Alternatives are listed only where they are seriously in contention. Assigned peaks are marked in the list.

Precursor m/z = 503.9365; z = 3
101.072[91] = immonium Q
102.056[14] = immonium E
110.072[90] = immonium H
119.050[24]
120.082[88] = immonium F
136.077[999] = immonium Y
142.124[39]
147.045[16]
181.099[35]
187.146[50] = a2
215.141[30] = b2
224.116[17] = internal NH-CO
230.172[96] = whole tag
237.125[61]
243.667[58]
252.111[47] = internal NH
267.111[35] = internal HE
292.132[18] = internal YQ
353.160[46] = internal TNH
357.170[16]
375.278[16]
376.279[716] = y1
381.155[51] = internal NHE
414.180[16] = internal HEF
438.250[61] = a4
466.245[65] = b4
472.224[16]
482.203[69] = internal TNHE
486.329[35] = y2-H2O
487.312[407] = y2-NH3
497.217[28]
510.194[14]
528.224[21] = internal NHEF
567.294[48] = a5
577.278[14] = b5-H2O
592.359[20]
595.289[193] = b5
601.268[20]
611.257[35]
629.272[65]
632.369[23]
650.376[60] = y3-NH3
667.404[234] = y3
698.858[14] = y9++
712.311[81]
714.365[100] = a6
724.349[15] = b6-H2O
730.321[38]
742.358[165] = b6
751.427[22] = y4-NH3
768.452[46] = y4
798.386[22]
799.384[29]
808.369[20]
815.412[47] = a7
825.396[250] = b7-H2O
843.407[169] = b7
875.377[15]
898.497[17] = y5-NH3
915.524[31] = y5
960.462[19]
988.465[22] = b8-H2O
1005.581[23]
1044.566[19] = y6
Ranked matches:
#1 LTNHEFTYQK[+229.1629] - 99%
Modified residues: a TMT 6/10/11-plex tag on K10
Precursor mass error: +3.3 ppm
Matched intensity: 86%
Organism: Mus musculus
Measured neutral mass: 1508.788 Da
Order taken from the database: N3-H4, Y8-Q9

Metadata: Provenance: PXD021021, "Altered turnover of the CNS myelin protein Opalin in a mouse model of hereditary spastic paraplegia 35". The biological material was derived from Mus musculus. Myelin purified from brain by sucrose gradient; acetone precipitation, DTT reduction, acrylamide alkylation, trypsin digestion, TMTsixplex labelling, OFFGEL fractionation (12 fractions), StageTip desalting; Easy-nLC C18 60 min gradient, Orbitrap Velos HCD top10. Experimental condition: material: brain myelin; mixed conditions: wild type and FA2H knockout at 6, 13 and 17 months. Proteolysis: trypsin. MS instrument: LTQ Orbitrap Velos. The software merged each recognised isotope cluster into one peak at charge 1.